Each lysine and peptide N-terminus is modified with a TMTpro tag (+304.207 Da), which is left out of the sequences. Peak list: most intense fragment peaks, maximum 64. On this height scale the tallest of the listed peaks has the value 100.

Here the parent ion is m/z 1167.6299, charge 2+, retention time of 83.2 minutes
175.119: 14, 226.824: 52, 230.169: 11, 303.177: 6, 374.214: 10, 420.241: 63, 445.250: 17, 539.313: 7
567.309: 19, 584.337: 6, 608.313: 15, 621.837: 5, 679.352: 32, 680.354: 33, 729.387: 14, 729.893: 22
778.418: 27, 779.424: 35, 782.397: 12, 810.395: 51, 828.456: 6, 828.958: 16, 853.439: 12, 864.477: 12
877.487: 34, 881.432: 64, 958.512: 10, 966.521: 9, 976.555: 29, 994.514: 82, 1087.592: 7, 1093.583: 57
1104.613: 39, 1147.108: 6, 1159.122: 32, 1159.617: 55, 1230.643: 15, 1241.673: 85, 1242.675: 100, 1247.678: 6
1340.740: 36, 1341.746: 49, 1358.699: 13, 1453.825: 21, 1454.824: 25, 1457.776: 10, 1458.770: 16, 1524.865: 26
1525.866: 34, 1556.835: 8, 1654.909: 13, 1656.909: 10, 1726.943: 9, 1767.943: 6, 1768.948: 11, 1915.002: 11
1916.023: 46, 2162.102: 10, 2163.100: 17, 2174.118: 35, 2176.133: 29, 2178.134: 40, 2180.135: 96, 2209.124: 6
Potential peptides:
1) DFNEALVHQVVVAYAAGAR (99%)
PTMs: only the fixed ones; Chemical formula: C99[13C]7H165N27[15N]2O30; Calculated monoisotopic mass: 2333.2453 Da; Intensity explained: 71%; Cleavages seen: 16 of 18; Residues whose order the peaks leave open: N3-E4, G17-A18
Marked peaks: 175.12 [y1]; 303.18 [y3]; 374.21 [y4]; 445.25 [y5]; 608.31 [y6]; 679.35 [y7]; 778.42 [y8]; 877.49 [y9]; 976.56 [y10]; 1104.61 [y11]; 1241.67 [y12]; 1340.74 [y13]; 1453.83 [y14]; 1524.87 [y15]; 1767.94 [y17]; 1915.00 [y18]; 420.24 [b1]; 567.31 [b2]; 810.40 [b4]; 881.43 [b5]; 994.51 [b6]; 1093.58 [b7]; 1230.64 [b8]; 1358.70 [b9]; 1457.78 [b10]; 729.39 [b10++]; 1556.84 [b11]; 828.46 [b12++]; 1726.94 [b13]; 1087.59 [y11-NH3]; 539.31 [a2]; 782.40 [a4]; 853.44 [a5]; 966.52 [a6]; 1159.12 [p-NH3++]; 729.89 [b10++ isotope]; 1159.62 [p-NH3++ isotope]; 1242.68 [y12 isotope]; 1341.75 [y13 isotope]; 1454.82 [y14 isotope]; 1458.77 [b10 isotope]; 1525.87 [y15 isotope]; 1768.95 [y17 isotope]

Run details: The proteins had been digested by trypsin. Which instrument? Orbitrap Fusion Lumos.